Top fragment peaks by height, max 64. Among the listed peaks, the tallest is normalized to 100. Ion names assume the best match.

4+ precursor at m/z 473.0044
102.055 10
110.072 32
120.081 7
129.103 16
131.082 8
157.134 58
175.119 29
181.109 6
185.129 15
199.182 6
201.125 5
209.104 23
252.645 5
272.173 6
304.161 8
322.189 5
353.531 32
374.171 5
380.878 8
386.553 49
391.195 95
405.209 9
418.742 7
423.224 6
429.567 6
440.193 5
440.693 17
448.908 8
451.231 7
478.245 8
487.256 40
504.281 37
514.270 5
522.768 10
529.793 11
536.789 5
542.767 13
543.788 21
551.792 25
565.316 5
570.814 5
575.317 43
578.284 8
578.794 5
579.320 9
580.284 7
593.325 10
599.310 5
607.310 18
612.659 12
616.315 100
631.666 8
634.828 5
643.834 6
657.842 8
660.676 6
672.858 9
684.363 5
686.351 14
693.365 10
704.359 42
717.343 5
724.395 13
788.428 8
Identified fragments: 102.055 = immonium E, 110.072 = immonium H, 157.134 = int AL-CO, 175.119 = y1, 181.109 = a2, 185.129 = int AL, 201.125 = int IS, 209.104 = b2, 252.645 = y4++, 304.161 = y2, 322.189 = b3, 374.171 = y3-NH3, 391.195 = y3, 423.224 = b7++, 451.231 = b4, 478.245 = b8-H2O++, 487.256 = b8++, 504.281 = y4, 514.270 = y9-NH3++, 543.788 = b9++, 575.317 = y5, 580.284 = b5, 593.325 = b10++, 657.842 = b11++, 684.363 = b12-H2O++, 686.351 = y6-H2O, 693.365 = b12++, 704.359 = y6, 717.343 = b6
Interpretation: HALEEHKQIVEAISER (confidence 99%)
Modified residues: none | Elemental formula: C81H133N25O27 | Mass error: +4.3 ppm | Measured neutral mass: 1887.988 Da

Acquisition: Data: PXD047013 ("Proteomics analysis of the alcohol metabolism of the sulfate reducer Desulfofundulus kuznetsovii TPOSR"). organism=Desulfofundulus sp. TPOSR. Sample conditions: strain: TPOSR (DSM 110707); genome: GCF_011393055.1; material: cells; treatment: lactate (20 mM) as electron donor; time: mid-exponential phase. enzyme=trypsin. Measured on Orbitrap Exploris 480 (HCD).